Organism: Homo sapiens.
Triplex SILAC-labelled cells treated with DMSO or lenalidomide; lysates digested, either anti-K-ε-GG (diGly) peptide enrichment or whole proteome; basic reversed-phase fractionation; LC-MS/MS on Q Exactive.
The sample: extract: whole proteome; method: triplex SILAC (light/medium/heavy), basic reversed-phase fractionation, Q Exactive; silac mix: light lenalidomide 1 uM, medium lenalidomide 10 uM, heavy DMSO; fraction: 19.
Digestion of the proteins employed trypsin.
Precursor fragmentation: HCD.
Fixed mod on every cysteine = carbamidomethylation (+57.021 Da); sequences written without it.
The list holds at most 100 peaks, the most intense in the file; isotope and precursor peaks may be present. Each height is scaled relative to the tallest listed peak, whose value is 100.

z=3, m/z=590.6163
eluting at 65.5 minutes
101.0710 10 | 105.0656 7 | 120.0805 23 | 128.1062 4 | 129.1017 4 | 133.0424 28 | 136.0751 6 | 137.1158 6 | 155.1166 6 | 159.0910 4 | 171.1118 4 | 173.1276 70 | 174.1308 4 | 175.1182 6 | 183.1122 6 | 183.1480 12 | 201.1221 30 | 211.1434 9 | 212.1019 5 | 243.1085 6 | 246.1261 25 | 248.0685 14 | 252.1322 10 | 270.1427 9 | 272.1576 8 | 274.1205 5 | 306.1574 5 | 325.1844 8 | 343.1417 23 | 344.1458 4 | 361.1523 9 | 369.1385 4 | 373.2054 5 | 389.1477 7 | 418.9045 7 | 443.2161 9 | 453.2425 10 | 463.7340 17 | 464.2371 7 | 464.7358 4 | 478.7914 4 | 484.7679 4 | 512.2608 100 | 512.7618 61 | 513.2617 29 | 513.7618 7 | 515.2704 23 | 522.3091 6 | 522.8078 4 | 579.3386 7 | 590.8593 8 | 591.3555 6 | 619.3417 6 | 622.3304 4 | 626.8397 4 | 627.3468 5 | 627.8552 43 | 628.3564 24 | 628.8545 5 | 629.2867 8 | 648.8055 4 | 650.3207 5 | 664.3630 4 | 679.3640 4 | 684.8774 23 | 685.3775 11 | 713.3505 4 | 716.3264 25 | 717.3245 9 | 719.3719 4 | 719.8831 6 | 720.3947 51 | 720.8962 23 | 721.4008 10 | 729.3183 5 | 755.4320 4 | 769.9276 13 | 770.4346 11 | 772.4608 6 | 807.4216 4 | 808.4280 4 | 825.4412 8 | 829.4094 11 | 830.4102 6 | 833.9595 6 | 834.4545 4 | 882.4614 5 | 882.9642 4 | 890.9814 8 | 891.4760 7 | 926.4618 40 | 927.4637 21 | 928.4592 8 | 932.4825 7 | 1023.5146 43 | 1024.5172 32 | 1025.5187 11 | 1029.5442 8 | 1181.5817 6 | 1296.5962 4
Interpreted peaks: y1 +R = 175.12 | y2 +M = 306.16 | y3 +H = 443.22 | y5 +SW = 716.33 | y6 +L = 829.41 | y7 +P = 926.46 | y7²⁺ = 463.73 | y8 +P = 1023.51 | y8²⁺ = 512.26 | y10 +GT = 1181.58 | y11²⁺ +D = 648.81 | b2 +LS = 201.12 | b3 +C = 361.15 | b2-H2O = 183.11 | b3-H2O = 343.14 | b7-H2O = 729.32 | a2 = 173.13 | internal PL-CO = 183.15 | internal PL = 211.14 | internal CL-CO = 246.13 | internal SC = 248.07 | internal CL = 274.12 | internal CLD = 389.15 | C(cam) immonium = 133.04 | W immonium = 159.09 | a2 iso1 = 174.13 | b3-H2O iso1 = 344.15 | y7²⁺ iso1 = 464.24 | y7²⁺ iso2 = 464.74 | y8²⁺ iso1 = 512.76 | y8²⁺ iso2 = 513.26 | y8²⁺ iso3 = 513.76 | y5 iso1 = 717.32 | y6 iso1 = 830.41 | y7 iso1 = 927.46 | y7 iso2 = 928.46 | y8 iso1 = 1024.52 | y8 iso2 = 1025.52
Best hit: LSCLDGTPPLSWHMR
Assignment confidence: confident
Elemental formula: C77H120N22O22S2
Monoisotopic mass: 1768.8389 Da
Neutral mass: 1768.827 Da
Order not shown by the fragments: L1-S2, G6-T7, S11-W12